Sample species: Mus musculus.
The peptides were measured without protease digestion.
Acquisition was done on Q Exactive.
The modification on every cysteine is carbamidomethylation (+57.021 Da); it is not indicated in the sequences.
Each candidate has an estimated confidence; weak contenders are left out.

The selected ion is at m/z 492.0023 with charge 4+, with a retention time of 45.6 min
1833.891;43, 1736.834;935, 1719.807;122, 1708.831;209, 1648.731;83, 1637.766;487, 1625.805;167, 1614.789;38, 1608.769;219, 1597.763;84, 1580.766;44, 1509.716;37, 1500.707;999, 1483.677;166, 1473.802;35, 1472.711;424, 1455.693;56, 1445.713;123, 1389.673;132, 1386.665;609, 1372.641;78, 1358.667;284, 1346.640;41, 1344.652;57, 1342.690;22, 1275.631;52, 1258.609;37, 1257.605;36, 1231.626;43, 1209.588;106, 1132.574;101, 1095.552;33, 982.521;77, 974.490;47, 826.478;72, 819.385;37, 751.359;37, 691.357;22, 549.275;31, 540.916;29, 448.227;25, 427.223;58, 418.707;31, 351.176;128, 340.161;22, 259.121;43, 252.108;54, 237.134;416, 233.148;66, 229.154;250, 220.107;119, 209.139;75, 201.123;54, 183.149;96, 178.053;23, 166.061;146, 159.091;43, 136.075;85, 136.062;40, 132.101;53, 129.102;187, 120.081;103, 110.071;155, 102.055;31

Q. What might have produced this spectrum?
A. VHNPSRPWWERYQPI 99%

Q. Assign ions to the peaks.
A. [(132.101, "y1 +I"), (229.154, "y2 +P"), (237.134, "b2 +VH"), (351.176, "b3 +N"), (448.227, "b4 +P"), (691.357, "b6 +SR"), (974.490, "b8 +PW"), (1445.713, "b11 +WER"), (1608.769, "b12 +Y"), (1736.834, "b13 +Q"), (1833.891, "b14 +P"), (1257.605, "y9-NH3"), (1719.807, "b13-NH3"), (209.139, "a2"), (1708.831, "a13"), (102.055, "E immonium"), (110.071, "H immonium"), (136.075, "Y immonium"), (159.091, "W immonium"), (1258.609, "y9-NH3 iso1")]

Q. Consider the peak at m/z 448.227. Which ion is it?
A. Assignment for m/z 448.227: b4, i.e. the first 4 residues (VHNP), charge 1+.

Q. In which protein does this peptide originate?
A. Pancreatic alpha-amylase 2a5 (Amy2a5, P00688), residues 66 to 80; the same sequence is also encoded elsewhere (other genes: 3).

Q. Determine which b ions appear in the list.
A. b2, b3, b4, b6, b8, b11, b12, b13 and b14.